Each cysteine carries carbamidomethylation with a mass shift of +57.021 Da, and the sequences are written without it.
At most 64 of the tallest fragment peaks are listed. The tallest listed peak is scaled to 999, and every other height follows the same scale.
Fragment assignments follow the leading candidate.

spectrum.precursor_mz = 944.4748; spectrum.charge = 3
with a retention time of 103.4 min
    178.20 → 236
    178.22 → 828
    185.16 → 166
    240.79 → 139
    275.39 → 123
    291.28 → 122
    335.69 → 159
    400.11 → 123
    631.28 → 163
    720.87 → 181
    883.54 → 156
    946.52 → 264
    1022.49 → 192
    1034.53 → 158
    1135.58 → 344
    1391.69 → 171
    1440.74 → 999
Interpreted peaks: y8 at 946.52 | y12 at 1440.74 | y12(2+) at 720.87 | b11 at 1391.69 | b10-NH3(2+) at 631.28
Possible peptides: {"QK(gg)CSSAFQNLLPFYSPVVEDFIK": 0.60}
Precursor neutral mass: 2830.403 Da

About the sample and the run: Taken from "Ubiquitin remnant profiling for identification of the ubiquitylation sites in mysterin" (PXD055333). Source organism: Homo sapiens. Recorded for this sample: strain: HEK293T; material: cells; genotype: mysterin RING finger mutant (H4014N) overexpression; extract: K-ε-GG ubiquitin remnant peptide enrichment. Proteins were cut into peptides with trypsin. The fragmentation method was HCD, and the measurements were made on Orbitrap Fusion Lumos.